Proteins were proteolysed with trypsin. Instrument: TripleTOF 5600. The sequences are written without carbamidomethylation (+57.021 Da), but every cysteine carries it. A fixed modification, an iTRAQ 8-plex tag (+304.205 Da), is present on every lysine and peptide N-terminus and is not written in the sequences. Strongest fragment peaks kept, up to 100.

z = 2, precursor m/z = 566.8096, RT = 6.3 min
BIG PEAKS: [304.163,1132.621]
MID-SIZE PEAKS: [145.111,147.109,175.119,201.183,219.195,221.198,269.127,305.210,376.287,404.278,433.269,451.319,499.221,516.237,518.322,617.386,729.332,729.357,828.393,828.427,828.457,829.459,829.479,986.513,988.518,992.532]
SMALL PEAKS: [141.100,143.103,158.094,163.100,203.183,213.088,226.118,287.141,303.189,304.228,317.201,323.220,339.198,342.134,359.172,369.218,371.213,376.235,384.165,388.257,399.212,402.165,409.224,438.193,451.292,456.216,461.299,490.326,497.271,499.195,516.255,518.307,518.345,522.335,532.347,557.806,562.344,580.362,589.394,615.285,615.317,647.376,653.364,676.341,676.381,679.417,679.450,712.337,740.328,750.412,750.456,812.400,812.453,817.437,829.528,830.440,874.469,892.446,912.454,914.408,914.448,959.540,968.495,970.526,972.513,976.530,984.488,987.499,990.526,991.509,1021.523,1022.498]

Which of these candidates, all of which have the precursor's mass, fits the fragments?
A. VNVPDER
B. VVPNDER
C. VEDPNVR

A. The counts of b and y ions that match are 9 for A, 5 for B and 3 for C.

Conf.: highly likely, 90%
What each peak is: 158.094 = y1-NH3, 175.119 = y1, 304.163 = y2, 305.210 = intact tag, 376.287 = a1, 402.165 = y3-NH3, 404.278 = b1, 490.326 = a2, 499.221 = y4-NH3, 516.237 = y4, 518.322 = b2, 557.806 = parent-H2O++, 589.394 = a3, 615.317 = y5, 617.386 = b3, 712.337 = y6-NH3, 729.357 = y6, 812.453 = b5-NH3, 829.479 = b5, 1132.621 = parent